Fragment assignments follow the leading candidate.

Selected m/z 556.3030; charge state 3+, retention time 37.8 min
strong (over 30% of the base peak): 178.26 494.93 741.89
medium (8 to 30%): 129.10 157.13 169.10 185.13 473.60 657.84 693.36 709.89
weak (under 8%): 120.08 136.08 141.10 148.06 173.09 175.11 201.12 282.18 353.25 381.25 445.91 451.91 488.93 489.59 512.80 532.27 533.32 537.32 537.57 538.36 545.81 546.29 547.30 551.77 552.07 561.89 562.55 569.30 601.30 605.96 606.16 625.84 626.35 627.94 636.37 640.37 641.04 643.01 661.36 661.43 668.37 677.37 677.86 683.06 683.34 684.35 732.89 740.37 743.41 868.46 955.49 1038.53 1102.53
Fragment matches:
- y1, 148.06
- a2, 157.13
- b2, 185.13
- b3, 282.18
- int(PALV), 381.25
- y13(3+), 494.93
- y4, 546.29
- y9(2+), 551.77
- y10-CH4SO(2+), 569.30
- y10(2+), 601.30
- y11-CH4SO(2+), 625.84
- y11-CH4SO(2+) M+1, 626.35
- y11(2+), 657.84
- y12-CH4SO(2+), 661.36
- y5, 683.34
- y12-H2O(2+), 684.35
- y12(2+), 693.36
- y13-CH4SO(2+), 709.89
- y13-H2O(2+), 732.89
- y6, 740.37
- y13(2+), 741.89
- y7, 868.46
- y8, 955.49
- y9-CH4SO, 1038.53
- y9, 1102.53
Suggested sequence: ALPALVM(ox)SKGHRIEE
Confidence: 0.99
Lower-ranked matches: none in contention
Elemental formula: C72H123N21O22S
Theoretical neutral mass: 1665.8872 Da
Precursor mass error: -0.0 ppm
Explained intensity: 68%
Neutral mass: 1665.887 Da

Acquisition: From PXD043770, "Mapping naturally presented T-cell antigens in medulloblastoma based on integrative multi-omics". This one is from Homo sapiens. Sample conditions: material: brain tumor tissue; clinical group: medulloblastoma; extract: HLA class II immunoprecipitation (Tü39 and L243). Sample preparation did not include digestion with a protease. Spectra from Orbitrap Fusion Lumos, fragmentation method HCD.